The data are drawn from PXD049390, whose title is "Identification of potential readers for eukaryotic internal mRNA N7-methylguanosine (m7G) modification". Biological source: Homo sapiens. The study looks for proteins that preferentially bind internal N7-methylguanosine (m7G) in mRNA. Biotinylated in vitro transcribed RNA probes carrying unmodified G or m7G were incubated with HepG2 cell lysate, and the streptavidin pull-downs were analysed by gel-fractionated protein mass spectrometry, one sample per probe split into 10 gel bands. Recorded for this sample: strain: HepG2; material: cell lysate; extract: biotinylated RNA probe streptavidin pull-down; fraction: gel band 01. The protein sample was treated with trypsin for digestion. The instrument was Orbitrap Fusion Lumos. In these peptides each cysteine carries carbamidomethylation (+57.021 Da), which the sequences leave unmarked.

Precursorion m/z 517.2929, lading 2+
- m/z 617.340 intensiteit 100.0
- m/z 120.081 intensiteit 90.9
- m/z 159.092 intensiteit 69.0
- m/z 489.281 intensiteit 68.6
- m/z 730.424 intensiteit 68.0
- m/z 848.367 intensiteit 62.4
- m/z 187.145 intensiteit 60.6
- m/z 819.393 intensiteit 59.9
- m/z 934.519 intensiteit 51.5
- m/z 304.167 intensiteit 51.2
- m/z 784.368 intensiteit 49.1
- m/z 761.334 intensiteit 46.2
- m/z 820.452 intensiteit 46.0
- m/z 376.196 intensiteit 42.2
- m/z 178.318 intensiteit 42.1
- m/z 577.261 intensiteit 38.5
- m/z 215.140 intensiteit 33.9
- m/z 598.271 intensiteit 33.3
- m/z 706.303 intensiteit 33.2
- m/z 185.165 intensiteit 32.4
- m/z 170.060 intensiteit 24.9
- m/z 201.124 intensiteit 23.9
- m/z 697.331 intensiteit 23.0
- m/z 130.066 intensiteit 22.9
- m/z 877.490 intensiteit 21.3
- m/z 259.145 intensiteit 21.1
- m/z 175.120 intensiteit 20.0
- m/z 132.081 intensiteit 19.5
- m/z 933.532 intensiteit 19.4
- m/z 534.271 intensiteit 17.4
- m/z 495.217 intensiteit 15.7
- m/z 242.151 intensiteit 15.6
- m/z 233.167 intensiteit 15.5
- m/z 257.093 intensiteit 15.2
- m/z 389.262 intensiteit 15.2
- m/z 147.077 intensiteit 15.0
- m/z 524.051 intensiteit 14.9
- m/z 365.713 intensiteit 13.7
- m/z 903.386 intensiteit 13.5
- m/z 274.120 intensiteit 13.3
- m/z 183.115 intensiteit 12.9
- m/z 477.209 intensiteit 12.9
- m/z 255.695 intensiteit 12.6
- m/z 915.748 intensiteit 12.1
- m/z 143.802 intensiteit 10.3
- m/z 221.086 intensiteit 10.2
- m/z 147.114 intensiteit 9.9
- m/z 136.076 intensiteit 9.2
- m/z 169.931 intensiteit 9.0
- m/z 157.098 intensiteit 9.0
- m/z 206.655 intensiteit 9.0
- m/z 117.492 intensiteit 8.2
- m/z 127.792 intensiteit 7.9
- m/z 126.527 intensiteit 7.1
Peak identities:
m/z 120.081: Imm-F
m/z 157.098: b2
m/z 175.120: y1
m/z 304.167: b3
m/z 365.713: y6++
m/z 376.196: y3
m/z 489.281: y4
m/z 617.340: y5
m/z 730.424: y6
m/z 877.490: y7
m/z 934.519: y8
Peptide candidates:
1) VGFLQISNR: almost certain
Modifications: none
Theoretical neutral mass: 1032.5716 Da
Precursor error: -0.4 ppm
Intensity explained: 34%
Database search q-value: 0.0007
Organism: Homo sapiens
Order not shown by the fragments: S7-N8